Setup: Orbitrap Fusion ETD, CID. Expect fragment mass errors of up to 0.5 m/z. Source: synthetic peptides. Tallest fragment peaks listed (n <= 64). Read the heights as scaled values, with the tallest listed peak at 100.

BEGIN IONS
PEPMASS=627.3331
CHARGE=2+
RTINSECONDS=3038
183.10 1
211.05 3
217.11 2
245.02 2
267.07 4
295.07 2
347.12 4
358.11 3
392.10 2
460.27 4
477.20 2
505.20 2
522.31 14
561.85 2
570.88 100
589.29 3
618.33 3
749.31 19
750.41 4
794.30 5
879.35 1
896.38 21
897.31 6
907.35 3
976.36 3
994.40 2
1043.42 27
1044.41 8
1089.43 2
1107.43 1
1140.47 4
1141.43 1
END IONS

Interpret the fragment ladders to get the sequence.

The precursor sits at m/z 627.3331 with charge 2+, so the neutral mass is 1252.652 Da.

Reading the y ions from the C-terminus, with water plus a proton (19.018) as the start:
y 347.12: +328.10 = unidentified residues
y 460.27: +113.15 = L/I
y 589.29: +129.02 = E
y 749.31: +160.02 = C(+57.02)
y 896.38: +147.07 = F
y 1043.42: +147.04 = F
y 1140.47: +97.05 = P
Intact peptide (MH+) less the final y ion: 113.19 = L/I

b ions: N-terminus first, starting mass one proton (1.007):
b2 211.05: +210.04 = tentatively L/I + P, order unknown
b3 358.11: +147.06 = F
b4 505.20: +147.09 = F
b6 794.30: +289.10 = tentatively C(+57.02) + E, order unknown
b7 907.35: +113.05 = L/I
b8 994.40: +87.05 = S
b9 1107.43: +113.03 = L/I
Delta (MH+ - H2O - last b): 128.22 = K/Q

matched_peptide = LPFFC[+57.0215]ELSIK; calculated_mass = 1252.653 Da. The mass differences alone cannot distinguish L from I or K from Q.

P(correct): 99%
Matched peaks: a2 (183.10) | b2 (211.05) | y3 (347.12) | b3 (358.11) | y4 (460.27) | a4 (477.20) | b4 (505.20) | y8++ (522.31) | y9++ (570.88) | y5 (589.29) | prec-H2O++ (618.33) | y6 (749.31) | y6 13C (750.41) | b6 (794.30) | y7 (896.38) | y7 13C (897.31) | b7 (907.35) | b8-H2O (976.36) | b8 (994.40) | y8 (1043.42) | y8 13C (1044.41) | b9-H2O (1089.43) | b9 (1107.43) | y9 (1140.47) | y9 13C (1141.43)